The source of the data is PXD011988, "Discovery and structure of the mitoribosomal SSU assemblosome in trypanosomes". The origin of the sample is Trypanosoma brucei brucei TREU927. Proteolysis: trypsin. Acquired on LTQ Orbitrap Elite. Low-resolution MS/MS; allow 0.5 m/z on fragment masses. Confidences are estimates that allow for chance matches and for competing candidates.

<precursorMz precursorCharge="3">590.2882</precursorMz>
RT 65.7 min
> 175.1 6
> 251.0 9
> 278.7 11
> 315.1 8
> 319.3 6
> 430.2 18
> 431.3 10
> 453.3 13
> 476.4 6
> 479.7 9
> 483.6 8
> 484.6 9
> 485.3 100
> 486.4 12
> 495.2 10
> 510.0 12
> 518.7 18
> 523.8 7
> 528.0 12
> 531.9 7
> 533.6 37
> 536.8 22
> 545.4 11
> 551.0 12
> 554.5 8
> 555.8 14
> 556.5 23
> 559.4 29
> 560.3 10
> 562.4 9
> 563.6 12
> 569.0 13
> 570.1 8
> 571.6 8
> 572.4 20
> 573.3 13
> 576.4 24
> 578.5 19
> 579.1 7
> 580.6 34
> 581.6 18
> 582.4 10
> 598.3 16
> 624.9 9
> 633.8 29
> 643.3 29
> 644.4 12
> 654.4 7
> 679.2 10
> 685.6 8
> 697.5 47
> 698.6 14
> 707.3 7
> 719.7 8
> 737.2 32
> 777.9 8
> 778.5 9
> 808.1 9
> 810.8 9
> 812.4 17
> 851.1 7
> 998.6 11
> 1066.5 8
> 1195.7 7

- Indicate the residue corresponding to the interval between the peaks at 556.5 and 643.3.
  With a residue mass of 87.0, serine (S) matches the gap of 86.8.

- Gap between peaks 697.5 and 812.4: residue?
  Peak-to-peak difference 114.9; matches aspartate (D), residue mass 115.0.

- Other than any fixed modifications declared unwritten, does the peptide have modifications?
  No, nothing to report.

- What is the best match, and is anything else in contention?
  MFSFALDWQSAPVNR (prob. 99%)

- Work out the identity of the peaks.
  175.1 [y1]; 251.0 [a2]; 278.7 [y5++]; 479.7 [y8++]; 485.3 [y4]; 486.4 [y4 13C]; 495.2 [b4-H2O]; 536.8 [y9++]; 556.5 [y5]; 563.6 [b9++]; 598.3 [b10-H2O++]; 633.8 [b11-H2O++]; 643.3 [y6]; 644.4 [y6 13C]; 697.5 [b6]; 698.6 [b6 13C]; 812.4 [b7]; 998.6 [b8]; 1195.7 [b10-H2O]

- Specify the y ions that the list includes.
  y1, y4, y5, y6, y8 and y9.

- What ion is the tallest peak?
  The ion y4 accounts for m/z 485.3: the last 4 residues (PVNR), charge 1+.

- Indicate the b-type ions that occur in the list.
  b6, b7, b8 and b9.

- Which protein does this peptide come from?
  LysM domain-containing protein (Tb05.45E22.300, Q57Z45), residues 463 to 477.